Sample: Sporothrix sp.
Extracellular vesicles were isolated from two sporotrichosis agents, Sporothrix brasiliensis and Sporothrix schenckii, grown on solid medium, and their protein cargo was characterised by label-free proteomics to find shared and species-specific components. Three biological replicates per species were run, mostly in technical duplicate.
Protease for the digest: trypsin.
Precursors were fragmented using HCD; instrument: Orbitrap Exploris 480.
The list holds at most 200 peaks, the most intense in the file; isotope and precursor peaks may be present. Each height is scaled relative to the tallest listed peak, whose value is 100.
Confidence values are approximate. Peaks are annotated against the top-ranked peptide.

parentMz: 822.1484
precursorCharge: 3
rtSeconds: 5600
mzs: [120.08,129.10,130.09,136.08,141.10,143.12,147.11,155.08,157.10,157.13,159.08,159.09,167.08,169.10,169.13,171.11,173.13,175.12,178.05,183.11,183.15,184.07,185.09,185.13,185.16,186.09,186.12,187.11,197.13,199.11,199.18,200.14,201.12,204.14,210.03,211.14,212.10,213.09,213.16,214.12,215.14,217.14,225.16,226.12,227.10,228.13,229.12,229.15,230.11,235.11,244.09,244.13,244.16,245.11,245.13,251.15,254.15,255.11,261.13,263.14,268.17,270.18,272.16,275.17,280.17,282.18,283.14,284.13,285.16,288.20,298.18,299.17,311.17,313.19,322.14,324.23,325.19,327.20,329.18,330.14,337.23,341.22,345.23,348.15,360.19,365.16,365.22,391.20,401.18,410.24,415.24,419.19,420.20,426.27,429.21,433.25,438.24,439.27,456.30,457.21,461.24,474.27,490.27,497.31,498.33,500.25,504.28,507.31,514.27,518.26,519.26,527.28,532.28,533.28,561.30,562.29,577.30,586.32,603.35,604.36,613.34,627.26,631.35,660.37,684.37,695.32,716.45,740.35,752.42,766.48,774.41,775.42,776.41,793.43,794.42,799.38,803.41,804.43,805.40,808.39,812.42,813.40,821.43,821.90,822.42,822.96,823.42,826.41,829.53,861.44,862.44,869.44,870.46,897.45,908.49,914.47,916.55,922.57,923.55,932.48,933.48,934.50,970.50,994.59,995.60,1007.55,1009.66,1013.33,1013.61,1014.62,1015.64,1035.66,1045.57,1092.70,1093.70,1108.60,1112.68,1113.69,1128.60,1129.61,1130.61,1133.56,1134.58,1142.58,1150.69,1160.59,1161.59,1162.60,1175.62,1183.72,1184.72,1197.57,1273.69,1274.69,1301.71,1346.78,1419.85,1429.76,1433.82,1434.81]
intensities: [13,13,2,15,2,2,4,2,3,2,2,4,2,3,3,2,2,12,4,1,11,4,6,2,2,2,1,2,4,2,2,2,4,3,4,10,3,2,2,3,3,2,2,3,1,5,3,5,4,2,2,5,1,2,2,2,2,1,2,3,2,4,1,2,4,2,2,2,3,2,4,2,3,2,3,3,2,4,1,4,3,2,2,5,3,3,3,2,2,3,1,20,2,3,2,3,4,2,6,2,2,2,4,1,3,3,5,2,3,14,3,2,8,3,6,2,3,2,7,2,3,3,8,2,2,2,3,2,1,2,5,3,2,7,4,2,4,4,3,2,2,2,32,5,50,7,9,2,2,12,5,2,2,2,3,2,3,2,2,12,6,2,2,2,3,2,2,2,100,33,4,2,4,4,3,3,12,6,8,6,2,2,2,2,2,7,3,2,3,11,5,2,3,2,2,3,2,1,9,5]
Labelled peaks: 129.10 (a2); 157.10 (b2); 175.12 (y1); 229.12 (y4-NH3^2+); 270.18 (b3); 288.20 (y2); 327.20 (b4); 345.23 (y3); 426.27 (b5); 474.27 (y4); 497.31 (b6); 561.30 (y5); 660.37 (y6); 774.41 (y7); 775.42 (y7 M+1); 861.44 (y8); 862.44 (y8 M+1); 914.47 (y9-H2O); 922.57 (b10); 932.48 (y9); 933.48 (y9 M+1); 1035.66 (b11); 1045.57 (y10); 1142.58 (y11-H2O); 1160.59 (y11); 1161.59 (y11 M+1); 1162.60 (y11 M+2); 1273.69 (y12); 1274.69 (y12 M+1); 1419.85 (b15); 1429.76 (y14)
Sequences that fit: {"GVIGVATKPVIGVLDLASNVSEGIR": "probable"}
PTMs: none | Calculated mass: 2463.4061 Da | Precursor mass error: +7.0 ppm | Share of listed intensity explained: 15% | Bonds covered: 19 of 24 | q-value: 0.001 | Measured neutral mass: 2463.423 Da | Order not shown by the fragments: G1-V2, T7-V10, G12-V13